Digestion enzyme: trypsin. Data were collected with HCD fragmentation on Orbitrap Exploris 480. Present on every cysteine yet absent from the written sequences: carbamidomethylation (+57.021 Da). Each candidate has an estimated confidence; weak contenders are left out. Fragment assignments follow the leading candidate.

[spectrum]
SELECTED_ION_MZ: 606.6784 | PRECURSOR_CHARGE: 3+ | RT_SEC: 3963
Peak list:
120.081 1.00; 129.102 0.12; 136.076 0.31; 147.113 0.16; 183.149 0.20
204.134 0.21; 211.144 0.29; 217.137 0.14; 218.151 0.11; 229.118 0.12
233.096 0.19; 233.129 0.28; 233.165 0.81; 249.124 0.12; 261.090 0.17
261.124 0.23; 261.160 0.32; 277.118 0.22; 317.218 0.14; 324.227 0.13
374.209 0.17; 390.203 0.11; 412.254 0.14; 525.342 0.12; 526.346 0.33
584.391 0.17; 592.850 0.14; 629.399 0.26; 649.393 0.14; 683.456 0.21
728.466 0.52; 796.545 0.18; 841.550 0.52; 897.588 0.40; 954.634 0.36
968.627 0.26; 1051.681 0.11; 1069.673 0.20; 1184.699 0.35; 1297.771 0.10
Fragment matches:
ion	m/z
imm. F	120.081
y1-H2O	129.102
y1	147.113
internal PI-CO	183.149
internal PI	211.144
y2	218.151
internal LD	229.118
internal EM-CO	233.096
a2	233.165
internal FE-CO	249.124
internal EM	261.090
b2	261.160
internal FE	277.118
b3	390.203
y5	584.391
y11^2	592.850
y12^2	649.393
y6	683.456
y7	796.545
y8	897.588
y9	968.627
y10	1069.673
y11	1184.699
Ranked matches:
  LFEMLDTATLVRPIAK, secure
Modifications: none; Formula: C83H140N20O23S; Calculated monoisotopic mass: 1817.0121 Da; Precursor mass error: +0.7 ppm; Intensity explained: 59%; Backbone bonds with an ion: 12 of 15; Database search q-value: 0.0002; Observed mass: 1817.013 Da; Order taken from the database: L1-F2, R12-I14